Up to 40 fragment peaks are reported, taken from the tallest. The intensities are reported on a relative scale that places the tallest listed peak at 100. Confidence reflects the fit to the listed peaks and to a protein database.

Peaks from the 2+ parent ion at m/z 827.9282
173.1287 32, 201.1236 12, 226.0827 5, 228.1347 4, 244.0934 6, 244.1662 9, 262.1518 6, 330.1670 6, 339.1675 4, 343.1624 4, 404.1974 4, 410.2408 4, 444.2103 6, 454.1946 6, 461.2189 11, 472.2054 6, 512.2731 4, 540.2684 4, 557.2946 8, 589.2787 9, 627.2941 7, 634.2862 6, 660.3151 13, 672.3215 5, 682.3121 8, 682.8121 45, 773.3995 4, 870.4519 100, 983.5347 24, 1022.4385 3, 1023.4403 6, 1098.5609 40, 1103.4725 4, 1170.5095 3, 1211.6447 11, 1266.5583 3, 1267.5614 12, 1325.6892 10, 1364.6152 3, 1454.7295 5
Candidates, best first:
1. TVENLDLPLAQGC(+57.02)PK 99%
Monoisotopic mass: 1653.8396 Da; Share of listed intensity explained: 76%; Source protein: Peptide deformylase (KIW84_077053, A0A9D4VZQ5); Protein's organism: Pisum sativum; Measured neutral mass: 1653.842 Da
Fragment ions: [(244.1662, "y2"), (404.1974, "y3"), (461.2189, "y4"), (589.2787, "y5"), (660.3151, "y6"), (773.3995, "y7"), (870.4519, "y8"), (983.5347, "y9"), (1098.5609, "y10"), (1211.6447, "y11"), (1325.6892, "y12"), (1454.7295, "y13"), (201.1236, "b2"), (330.1670, "b3"), (444.2103, "b4"), (557.2946, "b5"), (672.3215, "b6"), (540.2684, "b5-NH3"), (173.1287, "a2"), (226.0827, "internal EN-H2O"), (228.1347, "internal NL"), (244.0934, "internal EN"), (343.1624, "internal VEN"), (410.2408, "internal PLAQ"), (472.2054, "internal ENLD"), (627.2941, "internal PLAQGC(+57.02)")]

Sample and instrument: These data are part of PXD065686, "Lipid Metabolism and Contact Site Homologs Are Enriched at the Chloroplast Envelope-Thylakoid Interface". The material is from Lathyrus oleraceus. enzyme=trypsin. Which instrument? Orbitrap Eclipse.